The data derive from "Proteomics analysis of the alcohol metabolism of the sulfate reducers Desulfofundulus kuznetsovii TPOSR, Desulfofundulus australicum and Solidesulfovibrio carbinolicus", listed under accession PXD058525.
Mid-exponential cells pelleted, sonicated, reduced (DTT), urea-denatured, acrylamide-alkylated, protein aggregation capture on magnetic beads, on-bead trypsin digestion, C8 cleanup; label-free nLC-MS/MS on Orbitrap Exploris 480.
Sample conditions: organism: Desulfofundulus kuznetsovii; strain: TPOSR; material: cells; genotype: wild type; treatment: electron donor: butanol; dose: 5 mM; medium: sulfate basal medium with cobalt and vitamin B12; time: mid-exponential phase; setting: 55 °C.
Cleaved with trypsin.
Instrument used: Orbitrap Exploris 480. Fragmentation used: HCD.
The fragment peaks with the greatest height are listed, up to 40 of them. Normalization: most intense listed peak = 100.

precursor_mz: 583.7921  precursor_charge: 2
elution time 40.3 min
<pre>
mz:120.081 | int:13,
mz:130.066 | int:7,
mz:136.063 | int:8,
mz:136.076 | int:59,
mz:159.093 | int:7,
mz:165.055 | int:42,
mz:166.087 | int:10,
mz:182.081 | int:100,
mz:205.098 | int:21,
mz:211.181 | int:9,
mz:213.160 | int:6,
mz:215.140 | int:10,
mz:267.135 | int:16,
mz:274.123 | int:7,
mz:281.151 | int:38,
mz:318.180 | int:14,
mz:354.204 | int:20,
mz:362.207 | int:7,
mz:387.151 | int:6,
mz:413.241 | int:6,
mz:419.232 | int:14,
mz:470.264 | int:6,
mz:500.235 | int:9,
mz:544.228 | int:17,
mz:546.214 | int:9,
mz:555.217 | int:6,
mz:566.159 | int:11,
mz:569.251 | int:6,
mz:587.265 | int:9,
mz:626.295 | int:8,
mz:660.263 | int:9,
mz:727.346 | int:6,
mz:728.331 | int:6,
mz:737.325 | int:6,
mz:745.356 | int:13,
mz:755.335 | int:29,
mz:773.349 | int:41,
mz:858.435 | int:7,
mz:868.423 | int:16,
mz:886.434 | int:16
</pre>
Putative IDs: {"LGAEESWIVY": "99%"}
Molecular formula: C55H79N11O17
Precursor error: +3.5 ppm
Backbone bonds with an ion: 5 of 9
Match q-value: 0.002
Observed mass: 1165.570 Da
Order not fixed by the main ion series: L1-E5
Ion assignments:
imm. Y 136.076
imm. W 159.093
y1 182.081
internal-IV 213.160
y2 281.151
internal-GAEE 387.151
b5 500.235
b6 587.265
a7 745.356
b7-H2O 755.335
b7 773.349
a8 858.435
b8-H2O 868.423
b8 886.434